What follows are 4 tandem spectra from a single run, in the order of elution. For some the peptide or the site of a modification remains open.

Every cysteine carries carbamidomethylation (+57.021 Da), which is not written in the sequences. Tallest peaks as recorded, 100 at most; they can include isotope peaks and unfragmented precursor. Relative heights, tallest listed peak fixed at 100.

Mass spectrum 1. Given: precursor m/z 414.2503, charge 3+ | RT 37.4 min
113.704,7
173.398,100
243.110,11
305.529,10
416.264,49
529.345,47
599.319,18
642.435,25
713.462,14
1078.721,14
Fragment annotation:
416.264	y3
529.345	y4
642.435	y5
599.319	b8
713.462	y6
243.110	b4
Top candidate: GGGAITAALLLQR
ID confidence: 90%
Other contenders: none in contention
Calculated mass: 1239.7299 Da
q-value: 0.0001

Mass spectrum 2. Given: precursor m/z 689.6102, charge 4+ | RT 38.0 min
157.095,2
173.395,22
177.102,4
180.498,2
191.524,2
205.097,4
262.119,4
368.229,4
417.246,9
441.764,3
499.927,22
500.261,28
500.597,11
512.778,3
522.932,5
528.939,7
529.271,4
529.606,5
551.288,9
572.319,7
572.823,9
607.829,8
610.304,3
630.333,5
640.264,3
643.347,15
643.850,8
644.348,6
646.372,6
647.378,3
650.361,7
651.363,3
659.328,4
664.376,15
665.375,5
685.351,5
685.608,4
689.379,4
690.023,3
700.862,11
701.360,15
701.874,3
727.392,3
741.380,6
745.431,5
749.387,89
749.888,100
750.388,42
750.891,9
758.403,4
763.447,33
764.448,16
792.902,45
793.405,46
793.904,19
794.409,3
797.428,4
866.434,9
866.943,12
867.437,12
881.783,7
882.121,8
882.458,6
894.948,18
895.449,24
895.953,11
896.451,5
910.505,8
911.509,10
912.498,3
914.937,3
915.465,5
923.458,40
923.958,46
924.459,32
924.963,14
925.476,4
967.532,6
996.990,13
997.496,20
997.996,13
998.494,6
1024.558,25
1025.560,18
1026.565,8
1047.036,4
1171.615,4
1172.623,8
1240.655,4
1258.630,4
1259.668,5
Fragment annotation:
749.888	y14^2+ M+1
749.387	y14^2+
923.958	y18^2+ M+1
793.405	y15^2+ M+1
792.902	y15^2+
750.388	y14^2+ M+2
923.458	y18^2+
763.447	b8
924.459	y18^2+ M+2
500.261	y14^3+ M+1
1024.558	b11
895.449	y17^2+ M+1
499.927	y14^3+
997.496	y19^2+ M+1
793.904	y15^2+ M+2
894.948	y17^2+
1025.560	b11 M+1
764.448	b8 M+1
664.376	b7
643.347	y12^2+
701.360	y13^2+ M+1
924.963	y18^2+ M+3
997.996	y19^2+ M+2
996.990	y19^2+
866.943	y16^2+ M+1
867.437	y16^2+ M+2
700.862	y13^2+
500.597	y14^3+ M+2
895.953	y17^2+ M+2
551.288	y10^2+
417.246	y4
866.434	y16^2+
750.891	y14^2+ M+3
643.850	y12^2+ M+1
910.505	b9
1026.565	b11 M+2
607.829	y11^2+
528.939	y15^3+
741.380	y7-H2O
967.532	b10
646.372	b7-H2O
644.348	y12^2+ M+2
998.494	y19^2+ M+3
745.431	b8-H2O
665.375	b7 M+1
896.451	y17^2+ M+3
685.351	precursor-NH3^4+
529.606	y15^3+ M+2
177.102	internal FG-CO
205.097	internal FG
1171.615	b12
685.608	precursor-NH3^4+ M+1
529.271	y15^3+ M+1
1047.036	b21-NH3^2+
262.119	internal FGG
1240.655	b13-H2O
794.409	y15^2+ M+3
914.937	y18-NH3^2+
647.378	b7-H2O M+1
512.778	b11^2+
Top candidate: IGAVHSVVFGGFSPDALADRINDAQAK
ID confidence: 90%
Other contenders: none in contention
Calculated mass: 2754.4089 Da
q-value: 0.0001

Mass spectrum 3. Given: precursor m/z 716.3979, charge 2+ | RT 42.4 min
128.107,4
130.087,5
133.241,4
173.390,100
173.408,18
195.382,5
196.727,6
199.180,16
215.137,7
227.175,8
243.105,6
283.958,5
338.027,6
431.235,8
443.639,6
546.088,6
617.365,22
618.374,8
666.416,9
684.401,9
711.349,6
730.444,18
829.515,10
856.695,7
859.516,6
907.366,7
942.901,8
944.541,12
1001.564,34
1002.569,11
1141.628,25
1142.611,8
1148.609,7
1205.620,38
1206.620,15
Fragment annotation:
1205.620	y11
1001.564	y9
1141.628	y11-CH4SO
617.365	y5
730.444	y6
199.180	a2
1206.620	y11 M+1
944.541	y8
1002.569	y9 M+1
829.515	y7
684.401	precursor-CH4SO^2+
227.175	b2
431.235	b4
618.374	y5 M+1
1148.609	y10
Top candidate: ILGM(+15.99)GDVLSLIER
ID confidence: 99%
Other contenders: none in contention
Calculated mass: 1430.7803 Da
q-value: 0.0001

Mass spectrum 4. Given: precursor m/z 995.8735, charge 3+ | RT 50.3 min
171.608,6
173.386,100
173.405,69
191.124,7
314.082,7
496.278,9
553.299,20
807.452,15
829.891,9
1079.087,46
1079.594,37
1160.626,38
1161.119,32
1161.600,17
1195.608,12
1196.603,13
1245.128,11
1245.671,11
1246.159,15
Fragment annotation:
1079.087	y21^2+
1160.626	y22^2+
1079.594	y21^2+ M+1
1161.119	y22^2+ M+1
553.299	b6
807.452	y7
1245.671	y24^2+
496.278	b5
Top candidate: (-17.03)-QIASLGIYPAVDPLASTSNILAPHIVGER
ID confidence: 60%
Other contenders: none in contention

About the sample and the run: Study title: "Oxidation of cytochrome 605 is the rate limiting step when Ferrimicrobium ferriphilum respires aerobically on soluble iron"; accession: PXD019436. The sample was taken from Ferrimicrobium acidiphilum DSM 19497. Conditions of this sample: run type: fraction series; strain: DSM 19497; material: cells; fraction: basic reverse phase fraction 04. The proteins underwent trypsin digestion. Fragment spectra were generated by HCD and measured on Orbitrap Fusion.